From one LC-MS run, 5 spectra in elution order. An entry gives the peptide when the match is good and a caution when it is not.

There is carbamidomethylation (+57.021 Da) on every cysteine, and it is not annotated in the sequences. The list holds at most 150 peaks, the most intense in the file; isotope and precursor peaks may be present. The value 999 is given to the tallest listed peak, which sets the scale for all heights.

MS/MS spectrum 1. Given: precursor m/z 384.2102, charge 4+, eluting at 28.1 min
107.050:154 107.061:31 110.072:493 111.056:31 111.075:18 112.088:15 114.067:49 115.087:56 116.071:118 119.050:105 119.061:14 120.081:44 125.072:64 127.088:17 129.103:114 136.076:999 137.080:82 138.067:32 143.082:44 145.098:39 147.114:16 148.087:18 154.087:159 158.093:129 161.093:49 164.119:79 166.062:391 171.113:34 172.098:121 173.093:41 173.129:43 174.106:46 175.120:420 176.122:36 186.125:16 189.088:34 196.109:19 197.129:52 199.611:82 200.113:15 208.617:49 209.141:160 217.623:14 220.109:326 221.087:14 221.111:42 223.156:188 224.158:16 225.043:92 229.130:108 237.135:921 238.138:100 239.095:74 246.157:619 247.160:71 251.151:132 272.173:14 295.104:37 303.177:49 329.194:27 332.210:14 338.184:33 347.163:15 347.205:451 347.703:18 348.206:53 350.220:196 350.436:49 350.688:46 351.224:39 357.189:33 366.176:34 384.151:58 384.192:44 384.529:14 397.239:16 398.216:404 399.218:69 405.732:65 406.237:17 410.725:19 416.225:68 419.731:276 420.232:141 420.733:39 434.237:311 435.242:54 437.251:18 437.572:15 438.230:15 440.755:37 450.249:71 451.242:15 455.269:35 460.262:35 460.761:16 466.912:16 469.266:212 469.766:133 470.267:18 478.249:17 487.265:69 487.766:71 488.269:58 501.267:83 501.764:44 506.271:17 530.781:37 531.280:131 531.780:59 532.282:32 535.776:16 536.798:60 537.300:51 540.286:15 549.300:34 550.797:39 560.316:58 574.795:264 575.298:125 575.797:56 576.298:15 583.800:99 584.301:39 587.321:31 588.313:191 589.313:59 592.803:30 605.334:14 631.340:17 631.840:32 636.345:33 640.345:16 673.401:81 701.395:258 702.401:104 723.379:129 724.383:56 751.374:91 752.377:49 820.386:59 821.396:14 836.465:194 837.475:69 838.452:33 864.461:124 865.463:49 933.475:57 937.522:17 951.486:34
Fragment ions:
  175.120 y1
  246.157 y2
  347.205 y3
  174.106 y3++
  434.237 y4
  217.623 y4++
  592.803 y11++
  237.135 b2
  350.220 b3
  437.251 b4
  397.239 b7++
  440.755 b8++
  937.522 b9
  469.266 b9++
  550.797 b10++
  158.093 y1-NH3
  229.130 y2-NH3
  329.194 y3-H2O
  416.225 y4-H2O
  208.617 y4-H2O++
  540.286 y10-H2O++
  583.800 y11-H2O++
  640.345 y12-H2O++
  332.210 b3-H2O
  506.271 b5-H2O
  303.177 b6-H2O++
  460.262 b9-H2O++
  209.141 a2
  145.098 TA-CO internal
  161.093 ST-CO internal
  173.093 TA internal
  189.088 ST internal
  223.156 HI-CO internal
  251.151 HI internal
  338.184 HIS internal
  110.072 imm H
  112.088 imm R-NH3
  136.076 imm Y
  111.075 imm H isotope
  137.080 imm Y isotope
  176.122 y1 isotope
  224.158 HI-CO internal isotope
  238.138 b2 isotope
  247.160 y2 isotope
  348.206 y3 isotope
  351.224 b3 isotope
  435.242 y4 isotope
  460.761 b9-H2O++ isotope
  469.766 b9++ isotope
  470.267 b9++ 2nd isotope
  584.301 y11-H2O++ isotope
Putative peptide: VHISSVR[Methyl]SGYSTAR, probability 85%
Mods: methylation on R7 | Formula: C65H108N22O21 | Error: +3.7 ppm | Precursor neutral mass: 1532.812 Da

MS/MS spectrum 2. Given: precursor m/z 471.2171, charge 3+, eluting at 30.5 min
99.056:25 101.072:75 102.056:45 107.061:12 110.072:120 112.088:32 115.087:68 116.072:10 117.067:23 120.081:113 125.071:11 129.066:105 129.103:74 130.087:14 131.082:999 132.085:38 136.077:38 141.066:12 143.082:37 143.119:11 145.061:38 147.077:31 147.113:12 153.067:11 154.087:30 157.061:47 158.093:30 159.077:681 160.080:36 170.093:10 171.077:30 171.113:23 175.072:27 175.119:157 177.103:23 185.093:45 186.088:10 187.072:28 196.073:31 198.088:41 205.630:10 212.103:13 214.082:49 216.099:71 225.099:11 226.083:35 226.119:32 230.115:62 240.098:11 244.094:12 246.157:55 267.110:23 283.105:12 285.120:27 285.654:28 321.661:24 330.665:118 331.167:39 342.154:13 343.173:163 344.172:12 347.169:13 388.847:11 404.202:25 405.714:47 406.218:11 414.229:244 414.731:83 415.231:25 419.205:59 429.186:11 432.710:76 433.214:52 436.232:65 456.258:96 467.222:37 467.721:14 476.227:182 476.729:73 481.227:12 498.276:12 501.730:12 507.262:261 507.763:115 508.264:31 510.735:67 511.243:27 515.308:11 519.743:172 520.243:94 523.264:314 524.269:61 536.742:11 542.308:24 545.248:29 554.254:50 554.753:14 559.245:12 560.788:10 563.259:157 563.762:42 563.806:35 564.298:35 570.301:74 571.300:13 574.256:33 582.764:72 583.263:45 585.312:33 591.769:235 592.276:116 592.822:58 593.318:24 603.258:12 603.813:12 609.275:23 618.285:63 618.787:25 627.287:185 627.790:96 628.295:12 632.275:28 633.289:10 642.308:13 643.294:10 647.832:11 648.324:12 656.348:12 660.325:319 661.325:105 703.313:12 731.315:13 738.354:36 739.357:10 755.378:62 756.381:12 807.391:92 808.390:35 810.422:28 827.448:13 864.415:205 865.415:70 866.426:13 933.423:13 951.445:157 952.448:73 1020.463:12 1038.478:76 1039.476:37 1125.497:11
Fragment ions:
  175.119 y1
  246.157 y2
  436.232 y3
  523.264 y4
  660.325 y5
  330.665 y5++
  807.391 y6
  404.202 y6++
  864.415 y7
  432.710 y7++
  951.445 y8
  476.227 y8++
  1038.478 y9
  519.743 y9++
  563.259 y10++
  591.769 y11++
  627.287 y12++
  159.077 b2
  230.115 b3
  158.093 y1-NH3
  419.205 y3-NH3
  642.308 y5-H2O
  643.294 y5-NH3
  321.661 y5-H2O++
  467.222 y8-H2O++
  1020.463 y9-H2O
  510.735 y9-H2O++
  554.254 y10-H2O++
  582.764 y11-H2O++
  618.285 y12-H2O++
  141.066 b2-H2O
  212.103 b3-H2O
  131.082 a2
  101.072 AG-CO internal
  115.087 AA-CO internal
  117.067 GS-CO internal
  129.066 AG internal
  143.082 AA internal
  145.061 GS internal
  147.077 SS-CO internal
  157.061 SS-H2O internal
  175.072 SS internal
  198.088 AGS-H2O internal
  216.099 AGS internal
  225.099 HS internal
  342.154 GFH internal
  110.072 imm H
  112.088 imm R-NH3
  120.081 imm F
  132.085 a2 isotope
  160.080 b2 isotope
  331.167 y5++ isotope
  433.214 y7++ isotope
  467.721 y8-H2O++ isotope
  476.729 y8++ isotope
  520.243 y9++ isotope
  524.269 y4 isotope
  554.753 y10-H2O++ isotope
  563.762 y10++ isotope
  583.263 y11-H2O++ isotope
  618.787 y12-H2O++ isotope
  627.790 y12++ isotope
  628.295 y12++ 2nd isotope
  661.325 y5 isotope
  808.390 y6 isotope
  865.415 y7 isotope
  866.426 y7 2nd isotope
  952.448 y8 isotope
  1039.476 y9 isotope
Putative peptide: SAAGSSSGFHSW[Trp->Kynurenin]AR, probability 90%
Mods: oxidation to kynurenine on W12 | Formula: C59H86N20O21 | Error: +1.3 ppm | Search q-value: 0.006 | Source protein: Neurofilament heavy polypeptide (Nefh, P19246) | Precursor neutral mass: 1410.629 Da

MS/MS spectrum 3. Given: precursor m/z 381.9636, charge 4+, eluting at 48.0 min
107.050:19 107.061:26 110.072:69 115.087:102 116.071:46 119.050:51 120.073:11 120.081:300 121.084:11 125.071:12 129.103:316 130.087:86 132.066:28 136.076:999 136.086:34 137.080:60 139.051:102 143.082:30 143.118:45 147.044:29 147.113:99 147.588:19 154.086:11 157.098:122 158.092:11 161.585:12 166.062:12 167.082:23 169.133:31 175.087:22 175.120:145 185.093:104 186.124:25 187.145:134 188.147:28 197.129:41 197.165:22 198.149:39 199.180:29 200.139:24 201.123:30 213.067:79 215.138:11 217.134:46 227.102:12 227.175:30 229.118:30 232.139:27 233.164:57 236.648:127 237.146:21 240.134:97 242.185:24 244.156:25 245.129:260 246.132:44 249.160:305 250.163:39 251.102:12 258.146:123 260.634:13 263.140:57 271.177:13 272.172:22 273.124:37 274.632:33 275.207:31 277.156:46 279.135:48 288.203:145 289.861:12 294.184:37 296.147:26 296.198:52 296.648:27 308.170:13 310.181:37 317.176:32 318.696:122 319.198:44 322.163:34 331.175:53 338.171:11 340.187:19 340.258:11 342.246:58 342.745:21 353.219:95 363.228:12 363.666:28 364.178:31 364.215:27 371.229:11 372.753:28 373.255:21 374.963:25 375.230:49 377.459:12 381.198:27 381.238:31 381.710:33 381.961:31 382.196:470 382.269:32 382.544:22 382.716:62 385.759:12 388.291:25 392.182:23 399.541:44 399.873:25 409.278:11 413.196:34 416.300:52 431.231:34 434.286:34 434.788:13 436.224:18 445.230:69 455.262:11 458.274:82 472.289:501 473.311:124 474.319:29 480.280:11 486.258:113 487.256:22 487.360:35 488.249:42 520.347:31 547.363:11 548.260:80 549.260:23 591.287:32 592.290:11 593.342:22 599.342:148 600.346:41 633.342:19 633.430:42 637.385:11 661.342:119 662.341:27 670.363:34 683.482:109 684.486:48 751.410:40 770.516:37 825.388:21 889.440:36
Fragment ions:
  175.120 y1
  288.203 y2
  416.300 y3
  318.696 y5++
  751.410 y6
  166.062 b1
  322.163 b2
  161.585 b2++
  548.260 b4
  274.632 b4++
  661.342 b5
  331.175 b5++
  445.230 b7++
  158.092 y1-NH3
  271.177 y2-NH3
  200.139 y3-NH3++
  310.181 y5-NH3++
  593.342 y10-H2O++
  436.224 b7-H2O++
  377.459 p-H2O++++
  381.961 p++++
  340.187 PEL internal
  392.182 IDY internal
  110.072 imm H
  136.076 imm Y
  137.080 imm Y isotope
  319.198 y5++ isotope
  549.260 b4 isotope
  662.341 b5 isotope
Putative peptide: [Formyl]-HRPELIDYGKLR, probability 75%
Precursor neutral mass: 1523.825 Da

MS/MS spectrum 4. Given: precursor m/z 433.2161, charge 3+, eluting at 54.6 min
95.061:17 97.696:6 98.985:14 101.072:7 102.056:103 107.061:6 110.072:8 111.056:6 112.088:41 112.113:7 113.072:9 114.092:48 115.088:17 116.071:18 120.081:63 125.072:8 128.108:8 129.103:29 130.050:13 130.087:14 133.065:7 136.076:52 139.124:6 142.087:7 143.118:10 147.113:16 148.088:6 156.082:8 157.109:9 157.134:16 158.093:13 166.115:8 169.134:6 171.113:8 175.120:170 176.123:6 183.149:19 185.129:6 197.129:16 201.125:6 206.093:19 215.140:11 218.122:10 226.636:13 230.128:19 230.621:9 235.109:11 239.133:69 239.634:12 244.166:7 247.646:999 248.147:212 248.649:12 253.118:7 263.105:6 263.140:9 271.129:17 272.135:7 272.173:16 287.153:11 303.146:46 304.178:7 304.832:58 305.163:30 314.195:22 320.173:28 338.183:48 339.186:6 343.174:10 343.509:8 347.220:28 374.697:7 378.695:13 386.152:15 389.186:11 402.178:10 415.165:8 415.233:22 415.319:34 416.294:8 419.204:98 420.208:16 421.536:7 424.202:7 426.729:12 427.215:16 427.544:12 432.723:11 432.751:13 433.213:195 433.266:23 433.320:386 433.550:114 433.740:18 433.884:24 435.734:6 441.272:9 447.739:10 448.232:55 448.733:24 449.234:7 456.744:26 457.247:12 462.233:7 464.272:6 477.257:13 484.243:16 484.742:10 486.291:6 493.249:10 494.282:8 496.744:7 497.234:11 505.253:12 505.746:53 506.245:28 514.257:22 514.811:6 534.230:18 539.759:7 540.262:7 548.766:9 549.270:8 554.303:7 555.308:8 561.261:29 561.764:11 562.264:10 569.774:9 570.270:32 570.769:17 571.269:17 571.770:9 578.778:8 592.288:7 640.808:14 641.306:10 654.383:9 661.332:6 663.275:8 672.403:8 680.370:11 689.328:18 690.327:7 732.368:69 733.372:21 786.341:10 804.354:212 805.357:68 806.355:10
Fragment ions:
  175.120 y1
  166.115 y2++
  494.282 y3
  247.646 y3++
  305.163 y4++
  456.744 y6++
  304.832 y6+++
  514.257 y7++
  343.174 y7+++
  578.778 y8++
  142.087 b1
  271.129 b2
  386.152 b3
  689.328 b5
  804.354 b6
  157.109 y1-H2O
  158.093 y1-NH3
  314.195 y2-NH3
  477.257 y3-NH3
  239.133 y3-NH3++
  592.288 y4-NH3
  374.697 y5-NH3++
  447.739 y6-H2O++
  448.232 y6-NH3++
  505.253 y7-H2O++
  505.746 y7-NH3++
  569.774 y8-H2O++
  570.270 y8-NH3++
  253.118 b2-H2O
  786.341 b6-H2O
  114.092 a1
  661.332 a5
  427.215 p-H2O+++
  427.544 p-NH3+++
  433.213 p+++
  235.109 DF-CO internal
  263.105 DF internal
  272.135 RD internal
  304.178 FR internal
  320.173 YR internal
  419.204 DFR internal
  534.230 DFRD internal
  102.056 imm E
  112.088 imm R-NH3
  120.081 imm F
  136.076 imm Y
  176.123 y1 isotope
  239.634 y3-NH3++ isotope
  248.147 y3++ isotope
  248.649 y3++ 2nd isotope
  343.509 y7+++ isotope
  420.208 DFR internal isotope
  433.550 p+++ isotope
  433.884 p+++ 2nd isotope
  448.733 y6-NH3++ isotope
  449.234 y6-NH3++ 2nd isotope
  457.247 y6++ isotope
  506.245 y7-NH3++ isotope
  570.769 y8-NH3++ isotope
  571.269 y8-NH3++ 2nd isotope
  571.770 y8-NH3++ 3rd isotope
  690.327 b5 isotope
  805.357 b6 isotope
  806.355 b6 2nd isotope
Putative peptide: [Formyl]-LEDFRDYRR, probability 85%
Mods: formylation on the N-terminus | Formula: C56H84N18O18 | Error: +4.1 ppm | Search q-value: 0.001 | Precursor neutral mass: 1296.626 Da

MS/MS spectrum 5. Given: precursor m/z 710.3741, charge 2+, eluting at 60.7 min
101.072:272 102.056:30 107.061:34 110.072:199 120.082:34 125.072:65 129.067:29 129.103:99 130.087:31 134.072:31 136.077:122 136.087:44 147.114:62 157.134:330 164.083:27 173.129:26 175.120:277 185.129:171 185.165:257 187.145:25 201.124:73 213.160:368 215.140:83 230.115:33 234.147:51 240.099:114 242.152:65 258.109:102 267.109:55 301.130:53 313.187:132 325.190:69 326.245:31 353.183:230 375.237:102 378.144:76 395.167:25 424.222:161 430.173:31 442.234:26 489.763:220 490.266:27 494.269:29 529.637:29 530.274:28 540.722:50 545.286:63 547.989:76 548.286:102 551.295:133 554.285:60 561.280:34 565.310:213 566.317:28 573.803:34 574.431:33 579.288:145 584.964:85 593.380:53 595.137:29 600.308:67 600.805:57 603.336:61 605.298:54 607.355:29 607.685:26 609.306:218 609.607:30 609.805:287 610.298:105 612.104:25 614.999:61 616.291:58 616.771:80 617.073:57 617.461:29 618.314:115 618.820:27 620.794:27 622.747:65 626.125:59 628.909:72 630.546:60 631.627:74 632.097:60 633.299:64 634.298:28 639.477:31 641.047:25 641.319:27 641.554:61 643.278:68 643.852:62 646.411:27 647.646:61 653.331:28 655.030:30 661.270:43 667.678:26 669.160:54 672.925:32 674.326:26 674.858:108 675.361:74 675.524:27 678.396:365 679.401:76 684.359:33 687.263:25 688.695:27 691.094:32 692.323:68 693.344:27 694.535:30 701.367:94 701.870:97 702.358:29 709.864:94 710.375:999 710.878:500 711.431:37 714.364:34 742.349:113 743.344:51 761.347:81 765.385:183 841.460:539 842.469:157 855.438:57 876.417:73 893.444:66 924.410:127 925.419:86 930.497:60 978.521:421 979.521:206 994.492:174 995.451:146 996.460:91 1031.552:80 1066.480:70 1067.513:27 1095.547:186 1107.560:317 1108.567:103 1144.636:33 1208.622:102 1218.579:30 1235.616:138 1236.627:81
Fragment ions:
  175.120 y1
  375.237 y3
  565.310 y4
  678.396 y5
  841.460 y6
  978.521 y7
  489.763 y7++
  1107.560 y8
  554.285 y8++
  1235.616 y9
  618.314 y9++
  674.858 y10++
  185.129 b2
  313.187 b3
  442.234 b4
  579.288 b5
  742.349 b6
  855.438 b7
  548.286 y4-NH3
  545.286 y8-H2O++
  609.306 y9-H2O++
  609.805 y9-NH3++
  424.222 b4-H2O
  561.280 b5-H2O
  157.134 a2
  551.295 a5
  701.367 p-H2O++
  701.870 p-NH3++
  710.375 p++
  173.129 SL-CO internal
  201.124 SL internal
  230.115 QE-CO internal
  240.099 QE-H2O internal
  242.152 LQ internal
  258.109 QE internal
  267.109 EH internal
  301.130 HY internal
  395.167 QEH internal
  430.173 EHY internal
  101.072 imm Q
  102.056 imm E
  110.072 imm H
  136.077 imm Y
  490.266 y7++ isotope
  566.317 y4 isotope
  618.820 y9++ isotope
  675.361 y10++ isotope
  679.401 y5 isotope
  710.878 p++ isotope
  842.469 y6 isotope
  979.521 y7 isotope
  1108.567 y8 isotope
  1236.627 y9 isotope
Putative peptide: ALQEHYIW[Trp->Kynurenin]SLR, probability 90%
Mods: oxidation to kynurenine on W8 | Formula: C65H98N18O18 | Error: +2.1 ppm | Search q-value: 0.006 | Source protein: Myosin phosphatase Rho-interacting protein (Mprip, Q5SWZ5) | Precursor neutral mass: 1418.734 Da

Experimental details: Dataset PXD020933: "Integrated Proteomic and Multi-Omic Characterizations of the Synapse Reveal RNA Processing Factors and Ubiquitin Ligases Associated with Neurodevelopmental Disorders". The study covers Homo sapiens and Mus musculus. Sample conditions: material: cortex; genotype: wild type; treatment: immunoprecipitation with anti-CUL3; time: adult; extract: immunoprecipitate. Peptides were generated by digestion with trypsin. Fragmentation by HCD; spectra measured on Q Exactive.